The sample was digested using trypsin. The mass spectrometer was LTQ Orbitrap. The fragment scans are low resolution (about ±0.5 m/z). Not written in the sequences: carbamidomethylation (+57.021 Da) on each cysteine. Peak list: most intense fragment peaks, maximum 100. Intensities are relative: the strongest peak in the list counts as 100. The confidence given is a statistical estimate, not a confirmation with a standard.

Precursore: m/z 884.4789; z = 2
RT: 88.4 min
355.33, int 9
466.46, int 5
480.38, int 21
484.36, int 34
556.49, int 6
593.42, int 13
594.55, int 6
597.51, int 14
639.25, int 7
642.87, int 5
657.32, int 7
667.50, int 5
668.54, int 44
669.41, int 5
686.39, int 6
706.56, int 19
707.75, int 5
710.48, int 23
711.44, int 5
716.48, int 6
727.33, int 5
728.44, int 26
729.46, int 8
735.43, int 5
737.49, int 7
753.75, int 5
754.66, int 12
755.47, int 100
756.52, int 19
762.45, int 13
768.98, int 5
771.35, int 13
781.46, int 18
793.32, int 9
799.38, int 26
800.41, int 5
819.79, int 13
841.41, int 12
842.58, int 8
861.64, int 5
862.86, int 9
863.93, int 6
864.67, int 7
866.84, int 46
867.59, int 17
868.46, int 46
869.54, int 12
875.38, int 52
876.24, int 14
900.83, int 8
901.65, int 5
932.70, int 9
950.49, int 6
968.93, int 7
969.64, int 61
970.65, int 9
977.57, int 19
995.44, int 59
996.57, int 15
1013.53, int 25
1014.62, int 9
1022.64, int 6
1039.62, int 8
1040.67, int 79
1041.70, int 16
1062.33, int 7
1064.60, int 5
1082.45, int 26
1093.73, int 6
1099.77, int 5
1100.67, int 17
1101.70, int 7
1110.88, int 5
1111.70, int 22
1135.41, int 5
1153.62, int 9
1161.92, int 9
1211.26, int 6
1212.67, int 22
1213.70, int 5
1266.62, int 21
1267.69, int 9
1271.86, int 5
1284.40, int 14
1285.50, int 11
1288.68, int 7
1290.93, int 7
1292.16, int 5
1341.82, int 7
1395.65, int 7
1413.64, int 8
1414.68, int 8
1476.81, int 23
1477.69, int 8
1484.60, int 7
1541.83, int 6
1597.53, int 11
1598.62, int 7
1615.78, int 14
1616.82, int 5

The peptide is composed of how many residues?
Length: 17 residues.

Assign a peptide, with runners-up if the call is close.
LLAEETAATISAIEAMK(+6.02)
Probability correct: 99%

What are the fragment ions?
y3 +AMK(+6.02): 355.33
y4 +E: 484.36
y5 +I: 597.51
y6 +A: 668.54
y7 +S: 755.47
y8 +I: 868.46
y9 +T: 969.64
y10 +A: 1040.67
y11 +A: 1111.70
y12 +T: 1212.67
y13 +E: 1341.82
y15 +AE: 1541.83
b6: 657.32
b7 +A: 728.44
b8 +A: 799.38
b10 +TI: 1013.53
b11 +S: 1100.67
b16: 1615.78
y7-H2O: 737.49
y10-H2O: 1022.64
y11-H2O: 1093.73
b7-H2O: 710.48
b8-H2O: 781.46
b12-H2O: 1153.62
precursor-H2O²⁺: 875.38
y6 M+1: 669.41
b7 M+1: 729.46
y7 M+1: 756.52
b8 M+1: 800.41
y8 M+1: 869.54
y9 M+1: 970.65
b10 M+1: 1014.62
y10 M+1: 1041.70
b11 M+1: 1101.70
y12 M+1: 1213.70
b16 M+1: 1616.82

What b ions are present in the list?
b6, b7, b8, b10, b11 and b16.